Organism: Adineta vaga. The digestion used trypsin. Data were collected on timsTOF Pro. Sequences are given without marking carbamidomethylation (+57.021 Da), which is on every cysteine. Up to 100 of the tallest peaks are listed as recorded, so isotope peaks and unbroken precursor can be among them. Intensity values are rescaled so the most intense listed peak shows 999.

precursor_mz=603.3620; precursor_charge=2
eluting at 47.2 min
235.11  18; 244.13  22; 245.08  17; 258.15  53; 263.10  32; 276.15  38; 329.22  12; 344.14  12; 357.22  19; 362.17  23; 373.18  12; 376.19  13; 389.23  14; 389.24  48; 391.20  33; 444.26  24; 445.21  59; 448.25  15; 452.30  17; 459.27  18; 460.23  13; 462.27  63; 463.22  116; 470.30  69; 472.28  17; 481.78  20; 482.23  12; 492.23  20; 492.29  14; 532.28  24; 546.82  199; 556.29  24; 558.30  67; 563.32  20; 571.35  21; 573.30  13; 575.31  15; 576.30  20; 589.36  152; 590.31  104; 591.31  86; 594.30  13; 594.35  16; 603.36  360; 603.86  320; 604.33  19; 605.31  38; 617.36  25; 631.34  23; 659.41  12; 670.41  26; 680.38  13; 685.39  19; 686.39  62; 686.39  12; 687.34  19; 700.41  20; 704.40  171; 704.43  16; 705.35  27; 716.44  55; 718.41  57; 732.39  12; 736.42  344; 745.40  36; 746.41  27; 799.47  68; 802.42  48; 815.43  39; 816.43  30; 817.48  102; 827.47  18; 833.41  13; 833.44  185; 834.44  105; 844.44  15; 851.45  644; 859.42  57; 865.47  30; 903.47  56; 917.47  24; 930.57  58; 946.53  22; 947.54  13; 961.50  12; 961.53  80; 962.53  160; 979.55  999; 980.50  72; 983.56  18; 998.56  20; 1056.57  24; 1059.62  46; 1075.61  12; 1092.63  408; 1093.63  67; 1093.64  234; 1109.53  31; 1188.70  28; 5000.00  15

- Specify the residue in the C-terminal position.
  That is lysine (K).

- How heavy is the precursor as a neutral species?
  Mass (neutral) 1204.709 Da, computed as (m/z − 1.00728) × 2.

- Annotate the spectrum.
  y2 +EK at 276.15; y3 +L at 389.24; y5 +VT at 589.36; y6 +F at 736.42; y7 +D at 851.45; y8 +K at 979.55; y9 +L at 1092.63; y9²⁺ at 546.82; b4 at 470.30; b5 +F at 617.36; b6 +V at 716.44; b7 +T at 817.48; b8 +L at 930.57; b9 +E at 1059.62; y2-H2O at 258.15; y4-H2O at 472.28; y5-H2O at 571.35; y6-H2O at 718.41; y7-H2O at 833.44; y8-H2O at 961.53; y8-NH3 at 962.53; y9-NH3 at 1075.61; b7-H2O at 799.47; prec-H2O²⁺ at 594.35; prec²⁺ at 603.36; internal KD at 244.13; internal DF at 263.10; internal LKD at 357.22; internal DFV at 362.17; internal KDF at 391.20; internal DFVT at 463.22; prec²⁺ isotope at 603.86; y7-H2O isotope at 834.44; y9 isotope at 1093.63; y9 isotope at 1093.64

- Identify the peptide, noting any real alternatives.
  LLKDFVTLEK (confident, 99%)